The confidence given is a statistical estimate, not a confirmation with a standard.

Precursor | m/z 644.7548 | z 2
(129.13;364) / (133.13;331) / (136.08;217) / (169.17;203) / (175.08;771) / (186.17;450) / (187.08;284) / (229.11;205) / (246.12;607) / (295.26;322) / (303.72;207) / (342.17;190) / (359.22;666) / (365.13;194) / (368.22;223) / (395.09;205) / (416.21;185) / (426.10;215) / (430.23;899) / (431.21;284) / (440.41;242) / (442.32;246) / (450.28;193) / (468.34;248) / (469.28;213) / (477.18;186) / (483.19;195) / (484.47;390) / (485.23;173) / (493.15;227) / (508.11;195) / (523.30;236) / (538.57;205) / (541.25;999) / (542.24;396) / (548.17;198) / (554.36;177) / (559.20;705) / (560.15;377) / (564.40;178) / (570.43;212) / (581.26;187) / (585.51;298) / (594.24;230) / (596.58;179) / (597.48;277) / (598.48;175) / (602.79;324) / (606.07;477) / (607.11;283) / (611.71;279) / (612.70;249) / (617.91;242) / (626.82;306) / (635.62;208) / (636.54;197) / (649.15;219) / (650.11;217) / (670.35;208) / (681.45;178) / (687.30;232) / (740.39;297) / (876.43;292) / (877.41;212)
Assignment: QWDEKMES[Phospho]R (confidence 99%)
Elemental formula: C50H78N15O21PS
Monoisotopic mass: 1287.4955 Da
Precursor error: -0.4 ppm
Intensity explained: 28%
Bond coverage: 5 of 8
Observed mass: 1287.495 Da
Residues whose order the peaks leave open: Q1-D3, M6-E7
Interpreted peaks:
| m/z | ion |
|---|---|
| 175.08 | y1 |
| 342.17 | y2 |
| 430.23 | b3 |
| 559.20 | b4 |
| 687.30 | b5 |
| 876.43 | y7-98 |
| 541.25 | b4-18 |
| 670.35 | b5-17 |
| 635.62 | parent-18^2 |
| 431.21 | b3 M+1 |
| 542.24 | b4-18 M+1 |
| 877.41 | y7-98 M+1 |

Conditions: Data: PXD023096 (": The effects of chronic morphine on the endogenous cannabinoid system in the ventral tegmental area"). Origin (species): Rattus norvegicus. Sample conditions: strain: Sprague Dawley; material: ventral tegmental area tissue; extract: RIPA lysate, SDS-PAGE in-gel trypsin digest. Acquired on Orbitrap Fusion Lumos. Expect fragment mass errors of up to 0.5 m/z.